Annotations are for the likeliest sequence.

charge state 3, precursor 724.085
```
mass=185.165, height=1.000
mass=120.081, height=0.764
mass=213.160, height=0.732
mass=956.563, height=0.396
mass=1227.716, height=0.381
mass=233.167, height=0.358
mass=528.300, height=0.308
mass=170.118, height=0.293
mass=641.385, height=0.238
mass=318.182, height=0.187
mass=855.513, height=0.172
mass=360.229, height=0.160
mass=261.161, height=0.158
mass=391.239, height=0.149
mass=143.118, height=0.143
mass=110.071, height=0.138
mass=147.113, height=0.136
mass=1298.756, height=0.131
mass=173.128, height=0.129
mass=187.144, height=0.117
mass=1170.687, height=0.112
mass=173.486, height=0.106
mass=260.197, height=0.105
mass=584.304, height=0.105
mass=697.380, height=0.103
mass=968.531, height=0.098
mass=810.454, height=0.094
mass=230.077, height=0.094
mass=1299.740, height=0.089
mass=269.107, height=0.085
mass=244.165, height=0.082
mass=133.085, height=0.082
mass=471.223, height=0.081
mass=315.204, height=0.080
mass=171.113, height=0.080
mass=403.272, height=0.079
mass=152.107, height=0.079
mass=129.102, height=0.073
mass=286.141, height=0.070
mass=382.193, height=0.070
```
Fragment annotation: 147.113 -> y1 +K | 260.197 -> y2 +L | 391.239 -> y3 +M | 528.300 -> y4 +H | 641.385 -> y5 +L | 855.513 -> y7 +TL | 956.563 -> y8 +T | 1170.687 -> y9 +K[hydroxyisobutyryl] | 1227.716 -> y10 +G | 1298.756 -> y11 +A | 213.160 -> b2 +LV | 360.229 -> b3 +F | 129.102 -> y1-H2O | 185.165 -> a2 | 143.118 -> internal LG-CO | 171.113 -> internal LG | 230.077 -> internal DN | 233.167 -> internal FL-CO | 261.161 -> internal FL | 269.107 -> internal HM | 286.141 -> internal GLD | 318.182 -> internal FLG | 382.193 -> internal LHM | 110.071 -> Imm-H | 120.081 -> Imm-F
Peptide: LVFLGLDNAGK[hydroxyisobutyryl]TTLLHMLK
Reliability: strong, 90%
Also possible: none found
PTMs: hydroxyisobutyrylation on K11
Cleavages seen: 12 of 18
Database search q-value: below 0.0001
Observed mass: 2169.233 Da

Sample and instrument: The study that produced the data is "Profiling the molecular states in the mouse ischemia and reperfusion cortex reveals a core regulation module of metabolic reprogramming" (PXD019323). organism=Mus musculus. The study examines how lactate accumulating during the ischemia stage of ischemic stroke affects brain injury through protein lysine lactylation. Label-free proteome and lactylproteome profiling compared mouse ischemic cortex from sham mice, mice after 6 h ischemia, and mice after 1.5 h ischemia plus 24 h reperfusion, with three replicates per group. Proteolytic enzyme: trypsin. MS/MS on Q Exactive Plus, fragmentation by HCD.